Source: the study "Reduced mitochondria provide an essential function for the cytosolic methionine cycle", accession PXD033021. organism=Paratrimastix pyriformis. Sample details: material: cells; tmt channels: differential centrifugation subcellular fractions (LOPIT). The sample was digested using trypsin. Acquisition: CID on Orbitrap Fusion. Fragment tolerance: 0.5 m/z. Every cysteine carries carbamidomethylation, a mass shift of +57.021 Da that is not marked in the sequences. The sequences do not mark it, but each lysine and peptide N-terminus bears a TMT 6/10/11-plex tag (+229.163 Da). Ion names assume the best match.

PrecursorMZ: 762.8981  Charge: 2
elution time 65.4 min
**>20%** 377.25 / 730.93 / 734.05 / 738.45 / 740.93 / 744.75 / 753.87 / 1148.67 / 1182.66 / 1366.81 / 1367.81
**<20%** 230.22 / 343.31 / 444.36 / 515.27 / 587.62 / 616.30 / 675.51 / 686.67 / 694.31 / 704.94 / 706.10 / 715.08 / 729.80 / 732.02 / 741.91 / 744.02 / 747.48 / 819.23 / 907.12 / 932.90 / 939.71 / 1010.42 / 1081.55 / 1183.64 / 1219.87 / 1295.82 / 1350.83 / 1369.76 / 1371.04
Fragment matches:
753.87,precursor-H2O 2+
1182.66,y11
1148.67,b9
377.25,y3
694.31,y6
515.27,b3
1081.55,y10
343.31,b1
1219.87,b10
616.30,b4
1010.42,y9
1350.83,b11
1183.64,y11 iso1
444.36,b2
Possible peptides:
- LTATQSTTDAMR | 99%
Formula: C59[13C]4H110N17[15N]O23S; Precursor mass error: +0.0 ppm; Bonds covered: 8 of 11; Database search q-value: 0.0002; Protein match: Serine/threonine-protein kinase CTR1 (PAPYR_292, A0ABQ8UVC4); Protein's organism: Paratrimastix pyriformis; Precursor neutral mass: 1523.782 Da; Stretches of unproven order: Q5-S6, T7-D9